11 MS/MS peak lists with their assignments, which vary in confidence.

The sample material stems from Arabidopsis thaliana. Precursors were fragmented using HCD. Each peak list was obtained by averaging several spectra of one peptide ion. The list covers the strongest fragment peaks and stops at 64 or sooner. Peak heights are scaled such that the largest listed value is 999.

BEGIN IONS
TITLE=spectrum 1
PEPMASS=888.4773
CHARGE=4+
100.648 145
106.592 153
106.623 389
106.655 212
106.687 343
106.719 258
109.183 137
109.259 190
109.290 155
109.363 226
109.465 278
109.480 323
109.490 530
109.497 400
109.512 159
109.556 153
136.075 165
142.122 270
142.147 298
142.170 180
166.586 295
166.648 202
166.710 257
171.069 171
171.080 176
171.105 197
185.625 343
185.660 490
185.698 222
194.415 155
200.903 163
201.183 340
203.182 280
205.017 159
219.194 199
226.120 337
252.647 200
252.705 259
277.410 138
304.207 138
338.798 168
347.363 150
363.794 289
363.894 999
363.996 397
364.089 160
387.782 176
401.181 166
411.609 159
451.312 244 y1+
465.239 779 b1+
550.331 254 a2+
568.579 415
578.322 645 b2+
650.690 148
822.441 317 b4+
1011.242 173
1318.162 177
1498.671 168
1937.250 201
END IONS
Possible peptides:
- (+304.21)-C(+57.02)IPFPQMFDSC(+57.02)NTLLPAEELK(+304.21)K(+304.21) [low]

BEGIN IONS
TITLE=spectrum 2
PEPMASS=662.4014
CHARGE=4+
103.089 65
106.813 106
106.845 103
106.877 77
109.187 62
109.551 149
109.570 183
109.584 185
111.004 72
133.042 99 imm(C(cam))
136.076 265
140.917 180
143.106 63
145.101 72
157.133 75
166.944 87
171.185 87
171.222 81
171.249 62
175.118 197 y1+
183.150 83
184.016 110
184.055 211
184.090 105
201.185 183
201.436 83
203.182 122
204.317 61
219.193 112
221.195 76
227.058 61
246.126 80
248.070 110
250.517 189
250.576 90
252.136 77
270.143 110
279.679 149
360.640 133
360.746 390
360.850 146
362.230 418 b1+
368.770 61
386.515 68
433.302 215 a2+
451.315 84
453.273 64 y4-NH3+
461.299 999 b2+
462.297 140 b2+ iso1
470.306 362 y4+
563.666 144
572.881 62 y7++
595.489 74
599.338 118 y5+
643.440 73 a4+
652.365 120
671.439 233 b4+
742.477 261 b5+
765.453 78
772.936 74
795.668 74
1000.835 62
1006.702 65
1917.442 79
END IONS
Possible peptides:
- (+304.21)-GVPIAISC(+57.02)LSSLLK(+304.21)EPVVR [fairly high]
Protein: V-type proton ATPase subunit H (VHA-H, Q9LX65)
Residues: 171-189
Order not shown by the fragments: P3-I4, I6-L12, L13-K14, P16-V18

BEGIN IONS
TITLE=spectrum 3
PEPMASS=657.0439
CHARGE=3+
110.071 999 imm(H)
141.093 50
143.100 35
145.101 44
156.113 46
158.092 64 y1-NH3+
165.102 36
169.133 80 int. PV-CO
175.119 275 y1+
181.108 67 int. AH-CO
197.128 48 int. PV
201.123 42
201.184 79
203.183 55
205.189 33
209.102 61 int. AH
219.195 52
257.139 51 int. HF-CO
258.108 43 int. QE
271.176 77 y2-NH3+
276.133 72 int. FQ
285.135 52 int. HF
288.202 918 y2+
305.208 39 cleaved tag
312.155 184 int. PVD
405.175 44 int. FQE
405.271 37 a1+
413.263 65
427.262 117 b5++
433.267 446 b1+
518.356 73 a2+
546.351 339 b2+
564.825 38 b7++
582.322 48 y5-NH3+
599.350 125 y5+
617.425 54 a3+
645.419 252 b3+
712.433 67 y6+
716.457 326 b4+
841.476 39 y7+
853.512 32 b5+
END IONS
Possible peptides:
- (+304.21)-QLVAHFQEIPVDLR [high]
Protein: Eukaryotic translation initiation factor 3 subunit F (TIF3F1, O04202)
Residues: 164-177
Order not shown by the fragments: F6-Q7, P10-D12

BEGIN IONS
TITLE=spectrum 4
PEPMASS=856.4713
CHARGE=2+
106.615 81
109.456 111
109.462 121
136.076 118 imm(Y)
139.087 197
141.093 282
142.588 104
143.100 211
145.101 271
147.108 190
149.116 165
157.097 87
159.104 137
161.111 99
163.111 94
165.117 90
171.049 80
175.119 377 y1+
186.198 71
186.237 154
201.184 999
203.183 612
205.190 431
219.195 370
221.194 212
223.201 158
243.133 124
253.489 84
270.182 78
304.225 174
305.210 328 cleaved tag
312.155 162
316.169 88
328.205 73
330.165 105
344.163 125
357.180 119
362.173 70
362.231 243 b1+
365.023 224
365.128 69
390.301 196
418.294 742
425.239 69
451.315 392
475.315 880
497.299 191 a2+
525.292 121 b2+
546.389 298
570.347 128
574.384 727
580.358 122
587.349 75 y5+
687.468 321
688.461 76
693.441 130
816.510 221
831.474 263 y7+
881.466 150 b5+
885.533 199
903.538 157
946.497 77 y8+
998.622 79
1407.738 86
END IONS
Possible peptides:
- (+304.21)-GYLQDMLALVER [fairly high]
Protein: Cytochrome b-c1 complex subunit 7-1, mitochondrial (QCR7-1, Q9SUU5)
Residues: 92-103
Order not shown by the fragments: L3-Q4, M6-L7, A8-E11

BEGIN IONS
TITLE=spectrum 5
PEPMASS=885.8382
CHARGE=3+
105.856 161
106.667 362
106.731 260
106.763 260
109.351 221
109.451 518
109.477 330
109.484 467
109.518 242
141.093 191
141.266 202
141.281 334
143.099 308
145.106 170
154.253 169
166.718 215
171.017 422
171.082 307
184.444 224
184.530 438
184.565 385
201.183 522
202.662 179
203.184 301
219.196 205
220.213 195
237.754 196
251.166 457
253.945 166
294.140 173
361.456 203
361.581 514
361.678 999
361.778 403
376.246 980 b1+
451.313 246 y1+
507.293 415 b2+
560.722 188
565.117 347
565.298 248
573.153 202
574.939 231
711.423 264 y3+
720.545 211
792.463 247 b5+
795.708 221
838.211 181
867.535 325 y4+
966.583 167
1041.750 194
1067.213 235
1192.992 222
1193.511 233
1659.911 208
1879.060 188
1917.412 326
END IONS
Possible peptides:
- (+304.21)-AMLTAVDGAVELVVDRPYK(+304.21) [fairly high]
Order not shown by the fragments: L3-A5, V6-D15, P17-Y18

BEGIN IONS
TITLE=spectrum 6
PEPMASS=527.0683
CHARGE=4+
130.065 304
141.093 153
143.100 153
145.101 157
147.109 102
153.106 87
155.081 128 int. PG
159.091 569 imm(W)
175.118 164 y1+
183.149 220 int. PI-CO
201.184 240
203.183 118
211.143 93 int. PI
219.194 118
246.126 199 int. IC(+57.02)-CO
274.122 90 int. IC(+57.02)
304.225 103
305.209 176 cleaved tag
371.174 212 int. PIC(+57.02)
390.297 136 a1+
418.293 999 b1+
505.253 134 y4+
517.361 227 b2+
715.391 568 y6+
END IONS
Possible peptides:
- (+304.21)-LVPGWTK(+304.21)PIC(+57.02)IGR [fairly high]
Order not shown by the fragments: P3-K7, P8-I9, C10-G12

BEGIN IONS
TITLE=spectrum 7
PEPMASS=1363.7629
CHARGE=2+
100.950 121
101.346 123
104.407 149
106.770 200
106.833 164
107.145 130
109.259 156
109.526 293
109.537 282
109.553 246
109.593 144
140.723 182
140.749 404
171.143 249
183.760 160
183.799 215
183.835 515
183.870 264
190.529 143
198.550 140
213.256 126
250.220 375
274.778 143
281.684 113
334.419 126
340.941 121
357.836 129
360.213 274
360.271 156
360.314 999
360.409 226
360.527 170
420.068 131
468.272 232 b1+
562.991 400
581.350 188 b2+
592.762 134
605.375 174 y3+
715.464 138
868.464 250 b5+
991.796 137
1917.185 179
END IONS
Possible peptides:
- (+304.21)-YLTGEIISVGSEVGQQVGPGK(+304.21) [low]

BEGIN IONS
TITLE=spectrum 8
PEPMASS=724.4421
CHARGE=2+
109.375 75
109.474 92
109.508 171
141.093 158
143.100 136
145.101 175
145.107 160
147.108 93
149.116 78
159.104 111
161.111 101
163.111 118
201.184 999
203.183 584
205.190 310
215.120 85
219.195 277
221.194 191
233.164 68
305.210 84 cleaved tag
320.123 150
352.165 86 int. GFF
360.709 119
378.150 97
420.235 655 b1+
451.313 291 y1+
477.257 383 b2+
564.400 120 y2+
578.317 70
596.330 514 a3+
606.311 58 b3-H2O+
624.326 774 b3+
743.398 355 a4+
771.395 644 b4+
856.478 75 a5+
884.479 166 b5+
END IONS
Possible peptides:
- (+304.21)-DGFFILK(+304.21) [high]
Protein: Ferredoxin--nitrite reductase, chloroplastic (NIR1, Q39161)
Residues: 54-60
Order not shown by the fragments: none

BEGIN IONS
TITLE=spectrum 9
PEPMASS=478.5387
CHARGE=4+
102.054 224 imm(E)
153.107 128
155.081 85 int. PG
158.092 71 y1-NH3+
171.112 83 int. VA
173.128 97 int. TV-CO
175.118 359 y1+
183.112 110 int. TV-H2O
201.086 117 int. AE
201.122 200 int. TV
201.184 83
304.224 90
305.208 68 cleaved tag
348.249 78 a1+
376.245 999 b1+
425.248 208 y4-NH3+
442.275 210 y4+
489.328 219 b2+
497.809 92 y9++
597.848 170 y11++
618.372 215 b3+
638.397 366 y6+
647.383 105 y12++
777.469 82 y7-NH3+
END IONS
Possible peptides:
- (+304.21)-AIEVAETVRPVPGLR [high]
Protein: Large ribosomal subunit protein bL19cy (At5g47190, Q8RXX5)
Residues: 126-140
Order not shown by the fragments: A5-E6, T7-R9, P10-V11, P12-L14

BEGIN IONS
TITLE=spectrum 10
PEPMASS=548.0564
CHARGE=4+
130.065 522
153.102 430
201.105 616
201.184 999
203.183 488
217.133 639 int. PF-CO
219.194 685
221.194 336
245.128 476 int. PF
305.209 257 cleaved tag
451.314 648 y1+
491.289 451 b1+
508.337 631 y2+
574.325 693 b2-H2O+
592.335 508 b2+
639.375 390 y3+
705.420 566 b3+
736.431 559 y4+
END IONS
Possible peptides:
- (+304.21)-WTLFGSNPFVPMGK(+304.21) [high]
Protein: Cystine lyase CORI3 (CORI3, Q9SUR6)
Residues: 217-230
Order not shown by the fragments: F4-V10

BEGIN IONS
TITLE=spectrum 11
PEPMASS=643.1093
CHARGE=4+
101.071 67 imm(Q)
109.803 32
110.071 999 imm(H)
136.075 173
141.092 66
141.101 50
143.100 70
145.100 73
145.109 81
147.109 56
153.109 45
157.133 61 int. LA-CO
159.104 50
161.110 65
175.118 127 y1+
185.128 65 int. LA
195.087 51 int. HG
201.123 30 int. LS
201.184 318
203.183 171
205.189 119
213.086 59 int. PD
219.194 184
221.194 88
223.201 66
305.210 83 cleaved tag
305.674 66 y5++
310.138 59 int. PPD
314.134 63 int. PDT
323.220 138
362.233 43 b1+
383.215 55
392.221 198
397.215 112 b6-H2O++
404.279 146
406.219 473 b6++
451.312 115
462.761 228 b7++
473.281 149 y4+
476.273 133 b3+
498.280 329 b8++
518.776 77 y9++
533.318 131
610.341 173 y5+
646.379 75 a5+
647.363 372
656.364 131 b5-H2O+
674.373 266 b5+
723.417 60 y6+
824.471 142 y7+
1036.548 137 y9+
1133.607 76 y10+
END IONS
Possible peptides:
- (+304.21)-GGGPTHLAILSQPPDTIHGQLR [high]
Protein: Phosphoenolpyruvate carboxylase 2 (PPC2, Q5GM68)
Residues: 641-662
Order not shown by the fragments: P4-T5, I9-Q12, P14-D15, G19-L21